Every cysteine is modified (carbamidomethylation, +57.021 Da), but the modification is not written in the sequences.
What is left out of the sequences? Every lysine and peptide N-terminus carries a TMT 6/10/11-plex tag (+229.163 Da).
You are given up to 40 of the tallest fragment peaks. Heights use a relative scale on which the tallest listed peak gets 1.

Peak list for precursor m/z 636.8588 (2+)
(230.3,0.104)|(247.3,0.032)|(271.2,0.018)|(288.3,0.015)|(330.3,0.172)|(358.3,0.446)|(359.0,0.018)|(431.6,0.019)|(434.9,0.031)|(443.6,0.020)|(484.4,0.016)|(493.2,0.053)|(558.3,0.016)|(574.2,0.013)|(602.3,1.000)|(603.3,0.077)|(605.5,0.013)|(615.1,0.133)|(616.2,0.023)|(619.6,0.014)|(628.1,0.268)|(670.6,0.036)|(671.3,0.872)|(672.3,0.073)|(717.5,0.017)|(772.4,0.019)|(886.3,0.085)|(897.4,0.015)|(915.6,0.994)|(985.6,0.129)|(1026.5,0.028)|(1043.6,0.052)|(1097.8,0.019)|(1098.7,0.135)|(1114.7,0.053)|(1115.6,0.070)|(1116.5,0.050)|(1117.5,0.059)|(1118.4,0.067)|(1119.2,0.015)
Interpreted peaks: 602.3 is y(5), 915.6 is y(8) +PTD, 358.3 is b(1) +Q, 671.3 is b(4) +PTD, 772.4 is b(5) +T, 886.3 is b(6) +N, 985.6 is b(7) +V, 1098.7 is b(8) +I, 330.3 is a(1), 628.1 is parent-18^2, 603.3 is y(5)+i, 672.3 is b(4)+i
Proposed peptide: QPTDTNVIR (0.99)
Mods: only the fixed ones | Elemental formula: C51[13C]4H94N15[15N]O18 | Calculated monoisotopic mass: 1271.7037 Da | Mass error: -0.5 ppm | Cleavages seen: 6 of 8 | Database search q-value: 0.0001 | Taxon: Mus musculus | Measured neutral mass: 1271.703 Da | Order not fixed by the main ion series: P2-D4

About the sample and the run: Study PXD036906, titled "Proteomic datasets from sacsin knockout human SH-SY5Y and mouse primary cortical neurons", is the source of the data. Origin (species): Mus musculus. Digestion: trypsin. The fragmentation method was CID. Fragments were measured at unit resolution, so match them within 0.5 m/z.